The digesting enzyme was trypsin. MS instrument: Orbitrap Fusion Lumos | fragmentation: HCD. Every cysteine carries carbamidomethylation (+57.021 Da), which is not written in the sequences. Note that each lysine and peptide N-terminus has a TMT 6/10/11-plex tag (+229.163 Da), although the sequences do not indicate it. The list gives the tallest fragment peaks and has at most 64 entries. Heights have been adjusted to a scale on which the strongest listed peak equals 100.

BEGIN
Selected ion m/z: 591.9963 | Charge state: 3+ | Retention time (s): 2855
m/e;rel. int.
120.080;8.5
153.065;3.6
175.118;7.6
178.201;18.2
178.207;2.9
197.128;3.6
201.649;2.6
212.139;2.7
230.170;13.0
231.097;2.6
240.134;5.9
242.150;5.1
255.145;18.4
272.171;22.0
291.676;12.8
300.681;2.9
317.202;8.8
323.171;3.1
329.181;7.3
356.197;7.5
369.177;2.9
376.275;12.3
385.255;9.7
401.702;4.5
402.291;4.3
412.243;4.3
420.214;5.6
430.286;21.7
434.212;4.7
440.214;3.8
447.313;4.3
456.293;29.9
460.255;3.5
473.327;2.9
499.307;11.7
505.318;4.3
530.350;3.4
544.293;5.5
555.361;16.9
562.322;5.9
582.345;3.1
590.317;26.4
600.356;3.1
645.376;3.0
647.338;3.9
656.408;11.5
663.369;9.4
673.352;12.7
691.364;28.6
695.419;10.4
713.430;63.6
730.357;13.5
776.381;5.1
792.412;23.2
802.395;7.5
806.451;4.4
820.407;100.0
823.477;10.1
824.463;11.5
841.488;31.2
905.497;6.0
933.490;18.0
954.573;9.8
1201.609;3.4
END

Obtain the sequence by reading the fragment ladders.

A precursor at m/z 591.9963 with charge 3+ means a neutral mass of 1772.967 Da.

Stepping through the y ions from the C-terminus, beginning from water plus a proton (19.018):
y1 175.118: +156.100 = R
y2 272.171: +97.053 = P
y3 385.255: +113.084 = L/I
y4 456.293: +71.038 = A
y5 555.361: +99.068 = V
y6 656.408: +101.047 = T
y7 713.430: +57.022 = G
y8 841.488: +128.058 = Q
y9 954.573: +113.085 = L/I
Subtract the last y ion from the whole peptide (MH+): 819.40 = an unread stretch

Beginning at a proton (1.007), read the b ions from the N-terminus:
b1 317.202: +316.195 = S with the terminal +229.16
b2 430.286: +113.084 = L/I
b3 590.317: +160.031 = C(+57.02)
b4 691.364: +101.047 = T
b5 820.407: +129.043 = E
b6 933.490: +113.083 = L/I

Peptide match SLCTELQGTVAIPR; calc. mass 1772.966 Da. The ladders do not distinguish L from I.

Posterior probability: 99%
Explained peaks: y1 175.118, cleaved tag 230.170, int TE 231.097, int LQ 242.150, y2-NH3 255.145, y2 272.171, b1 317.202, int GTVA 329.181, y3 385.255, a2 402.291, y8-H2O²⁺ 412.243, b2 430.286, y4 456.293, y5 555.361, a3 562.322, b3 590.317, y6 656.408, a4 663.369, b4-H2O 673.352, b4 691.364, y7-H2O 695.419, y7 713.430, a5 792.412, b5-H2O 802.395, b5 820.407, y8-H2O 823.477, y8-NH3 824.463, y8 841.488, a6 905.497, b6 933.490, y9 954.573, b9-H2O 1201.609